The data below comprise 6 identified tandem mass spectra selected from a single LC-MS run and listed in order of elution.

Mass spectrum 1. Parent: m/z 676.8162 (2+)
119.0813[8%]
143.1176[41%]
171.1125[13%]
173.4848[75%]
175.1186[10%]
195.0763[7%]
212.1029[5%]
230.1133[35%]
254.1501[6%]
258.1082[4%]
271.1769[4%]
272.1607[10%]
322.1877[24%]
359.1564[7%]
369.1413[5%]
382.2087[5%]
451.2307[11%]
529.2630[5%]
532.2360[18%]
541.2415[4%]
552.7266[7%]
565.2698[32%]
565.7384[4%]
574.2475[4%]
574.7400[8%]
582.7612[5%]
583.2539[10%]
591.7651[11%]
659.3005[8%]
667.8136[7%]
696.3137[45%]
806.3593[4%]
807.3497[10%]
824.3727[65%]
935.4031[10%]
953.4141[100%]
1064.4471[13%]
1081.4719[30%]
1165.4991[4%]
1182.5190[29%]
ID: GITQEQMNEFR
Chance of being right: 99%
PTMs: none
Chemical formula: C56H89N17O20S
Mass error: -0.9 ppm
Protein's organism: Sus scrofa
Assigned peaks:
y7	953.4141
y6	824.3727
y5	696.3137
a2	143.1176
int TQ	230.1133
y4	565.2698
y8	1081.4719
y9	1182.5190
y2	322.1877
y8-H2O^2	532.2360
y8-NH3	1064.4471
b2	171.1125
y9^2	591.7651
y3	451.2307
y7-H2O	935.4031
y9-NH3^2	583.2539
y6-NH3	807.3497
y1	175.1186
b3	272.1607
p-H2O^2	667.8136
int TQE	359.1564
b3-H2O	254.1501
y9-H2O^2	582.7612
int TQ-H2O	212.1029
b5	529.2630
b4-H2O	382.2087
y8^2	541.2415
int QE	258.1082
y9-NH3	1165.4991
y6-H2O	806.3593

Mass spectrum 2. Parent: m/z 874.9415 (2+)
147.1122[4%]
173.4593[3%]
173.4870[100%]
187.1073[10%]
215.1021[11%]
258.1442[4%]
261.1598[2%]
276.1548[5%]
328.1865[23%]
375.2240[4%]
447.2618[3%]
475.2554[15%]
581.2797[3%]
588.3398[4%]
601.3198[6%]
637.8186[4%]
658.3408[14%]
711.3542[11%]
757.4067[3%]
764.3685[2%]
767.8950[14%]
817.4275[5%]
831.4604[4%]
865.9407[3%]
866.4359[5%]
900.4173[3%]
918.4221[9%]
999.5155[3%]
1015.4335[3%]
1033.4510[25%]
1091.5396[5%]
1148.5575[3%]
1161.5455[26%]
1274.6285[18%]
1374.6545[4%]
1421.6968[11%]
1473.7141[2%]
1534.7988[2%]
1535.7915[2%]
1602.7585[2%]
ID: DVLFLKDC[Carboxymethyl]VGPEVEK
Chance of being right: 99%
PTMs: carboxymethylation on C8
Chemical formula: C78H125N17O26S
Mass error: -1.0 ppm
Assigned peaks:
y10	1161.5455
y9	1033.4510
b3	328.1865
y11	1274.6285
b4	475.2554
y13^2	767.8950
y6	658.3408
y12^2	711.3542
y12	1421.6968
b2	215.1021
a2	187.1073
y8	918.4221
y5	601.3198
p-NH3^2	866.4359
y2	276.1548
b9	1091.5396
y14^2	817.4275
y2-H2O	258.1442
y3	375.2240
b12	1374.6545
b5	588.3398
b7	831.4604
y11^2	637.8186
y1	147.1122
y10^2	581.2797
a4	447.2618
y7	757.4067
p-H2O^2	865.9407
b10	1148.5575
y9-H2O	1015.4335
y8-H2O	900.4173
b14	1602.7585
int LF	261.1598

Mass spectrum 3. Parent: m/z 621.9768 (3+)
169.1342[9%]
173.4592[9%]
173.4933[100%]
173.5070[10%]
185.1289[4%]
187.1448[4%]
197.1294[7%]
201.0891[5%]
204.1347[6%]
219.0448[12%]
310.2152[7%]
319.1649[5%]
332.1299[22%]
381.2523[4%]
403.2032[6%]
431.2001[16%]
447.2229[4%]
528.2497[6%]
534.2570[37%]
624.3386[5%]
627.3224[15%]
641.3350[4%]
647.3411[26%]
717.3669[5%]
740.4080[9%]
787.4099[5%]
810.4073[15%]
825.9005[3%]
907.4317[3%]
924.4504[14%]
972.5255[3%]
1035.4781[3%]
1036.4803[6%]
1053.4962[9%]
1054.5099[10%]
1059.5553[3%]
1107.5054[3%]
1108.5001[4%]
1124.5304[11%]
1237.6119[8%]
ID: C[Carboxymethyl]GLVPVLAENYLSQDGK
Chance of being right: 99%
PTMs: carboxymethylation on C1
Chemical formula: C81H130N20O28S
Mass error: +0.1 ppm
Assigned peaks:
y5	534.2570
y6	647.3411
b3	332.1299
b4	431.2001
b6	627.3224
y7	810.4073
y8	924.4504
b2	219.0448
y10	1124.5304
int VP-CO	169.1342
b7	740.4080
y9	1053.4962
y11	1237.6119
int LVP	310.2152
int VP	197.1294
b5	528.2497
a4	403.2032
y2	204.1347
y13^2	717.3669
int AE	201.0891
y3	319.1649
int PVLAEN	624.3386
y10-NH3 iso1	1108.5001
int PVLA	381.2523
int LA	185.1289
y4	447.2229
y10-NH3	1107.5054
y8-NH3	907.4317
y9-H2O	1035.4781

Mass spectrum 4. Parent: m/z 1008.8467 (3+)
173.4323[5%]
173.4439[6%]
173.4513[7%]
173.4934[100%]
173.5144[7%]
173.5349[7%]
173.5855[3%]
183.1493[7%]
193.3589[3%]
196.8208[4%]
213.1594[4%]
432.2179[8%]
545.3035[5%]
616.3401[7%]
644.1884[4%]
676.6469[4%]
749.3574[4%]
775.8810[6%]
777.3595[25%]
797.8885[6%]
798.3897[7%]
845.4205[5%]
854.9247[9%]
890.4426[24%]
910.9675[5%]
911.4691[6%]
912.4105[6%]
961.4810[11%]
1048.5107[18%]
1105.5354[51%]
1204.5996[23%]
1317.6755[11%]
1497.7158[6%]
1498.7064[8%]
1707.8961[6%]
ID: ELLTEFGYKGEETPIIVGSALC[Carboxymethyl]ALEQR
Chance of being right: 90%
PTMs: carboxymethylation on C22
Chemical formula: C134H214N32O45S
Mass error: +0.7 ppm
Assigned peaks:
y10	1105.5354
y6	777.3595
y7	890.4426
y11	1204.5996
y9	1048.5107
y8	961.4810
y12	1317.6755
y3	432.2179
b13 iso1	1498.7064
b14^2 iso1	798.3897
y5	616.3401
b16^2 iso1	911.4691
b13	1497.7158
b14^2	797.8885
b15-H2O^2	845.4205
b16^2	910.9675
y4	545.3035
b13^2	749.3574
int IV	213.1594

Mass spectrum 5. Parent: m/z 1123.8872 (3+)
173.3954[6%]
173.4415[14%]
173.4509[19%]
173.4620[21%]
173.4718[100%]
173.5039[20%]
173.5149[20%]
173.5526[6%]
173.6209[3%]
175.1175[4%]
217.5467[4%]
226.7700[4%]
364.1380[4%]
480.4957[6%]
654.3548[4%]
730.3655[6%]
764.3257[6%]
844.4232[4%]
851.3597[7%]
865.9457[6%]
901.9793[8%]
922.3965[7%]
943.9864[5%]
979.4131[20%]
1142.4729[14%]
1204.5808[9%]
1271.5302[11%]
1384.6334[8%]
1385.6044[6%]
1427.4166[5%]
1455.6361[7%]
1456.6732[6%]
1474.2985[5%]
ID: VLGAHIIGPGAGEMINEAALALEYGASC[Carboxymethyl]EDIAR
Chance of being right: 90%
PTMs: carboxymethylation on C28
Chemical formula: C145H233N39O49S2
Mass error: +0.5 ppm
Assigned peaks:
y9	979.4131
y10	1142.4729
y11	1271.5302
y8	922.3965
y7	851.3597
y13	1455.6361
b18^2	865.9457
y6	764.3257
y1	175.1175

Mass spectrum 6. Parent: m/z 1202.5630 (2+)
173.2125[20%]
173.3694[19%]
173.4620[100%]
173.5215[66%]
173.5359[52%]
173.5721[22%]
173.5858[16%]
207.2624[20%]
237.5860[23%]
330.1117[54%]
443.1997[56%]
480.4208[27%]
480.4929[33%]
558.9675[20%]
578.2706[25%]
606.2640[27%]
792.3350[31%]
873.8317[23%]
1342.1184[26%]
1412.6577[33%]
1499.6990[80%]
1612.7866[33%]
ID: C[Carboxymethyl]PALYWLSGLTC[Carboxymethyl]TEQNFITK
Chance of being right: 90%
PTMs: carboxymethylation on C1 and carboxymethylation on C12
Chemical formula: C108H162N24O34S2
Mass error: -0.5 ppm
Assigned peaks:
y13	1499.6990
b4	443.1997
b3	330.1117
y14	1612.7866
y12	1412.6577
b6	792.3350
b5	606.2640

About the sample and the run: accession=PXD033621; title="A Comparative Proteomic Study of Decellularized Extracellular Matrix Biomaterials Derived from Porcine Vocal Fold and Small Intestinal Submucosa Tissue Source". Sampled organism(s): Sus scrofa. The sample: material: vocal fold; treatment: native (not decellularized). Proteins were cut into peptides with trypsin. The mass spectrometer used for acquisition was Orbitrap Fusion.